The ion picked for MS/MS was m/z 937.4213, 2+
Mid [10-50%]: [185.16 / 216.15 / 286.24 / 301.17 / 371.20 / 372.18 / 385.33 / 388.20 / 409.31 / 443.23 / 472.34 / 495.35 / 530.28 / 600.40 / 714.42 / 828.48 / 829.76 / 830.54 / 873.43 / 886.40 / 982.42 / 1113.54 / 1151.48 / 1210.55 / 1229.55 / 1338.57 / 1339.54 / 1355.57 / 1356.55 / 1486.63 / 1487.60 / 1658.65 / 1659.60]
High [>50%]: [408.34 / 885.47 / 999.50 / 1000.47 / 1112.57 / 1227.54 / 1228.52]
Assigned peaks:
* 185.16 = y1
* 216.15 = b2
* 286.24 = y2
* 371.20 = b4-NH3
* 385.33 = y3
* 388.20 = b4
* 443.23 = y8++
* 472.34 = y4
* 600.40 = y5
* 714.42 = y6
* 828.48 = y7
* 829.76 = y15++
* 885.47 = y8
* 886.40 = y8 iso1
* 982.42 = y9-NH3
* 999.50 = y9
* 1000.47 = y9 iso1
* 1112.57 = y10
* 1113.54 = y10 iso1
* 1210.55 = y11-NH3
* 1227.54 = y11
* 1228.52 = y11 iso1
* 1338.57 = y12-NH3
* 1339.54 = y12-NH3 iso1
* 1355.57 = y12
* 1356.55 = y12 iso1
* 1486.63 = y13
* 1487.60 = y13 iso1
* 1658.65 = y15
* 1659.60 = y15 iso1
Suggested sequence: SQGDMQDLNGNNQSVTR(+10)
Confidence: confident, 99%
Calculated mass: 1872.8260 Da | Mass error: +1.1 ppm | Backbone bonds with an ion: 14 of 16 | Residues whose order the peaks leave open: S1-Q2, G3-D4

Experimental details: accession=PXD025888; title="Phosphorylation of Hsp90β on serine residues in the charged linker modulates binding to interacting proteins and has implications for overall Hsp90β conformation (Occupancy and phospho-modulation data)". Origin (species): Homo sapiens. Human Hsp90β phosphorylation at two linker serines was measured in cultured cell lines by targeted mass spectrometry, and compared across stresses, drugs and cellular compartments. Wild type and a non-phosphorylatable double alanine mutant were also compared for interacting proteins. The mass spectrometer used for acquisition was Orbitrap Fusion. The fragment scans are low resolution (about ±0.5 m/z).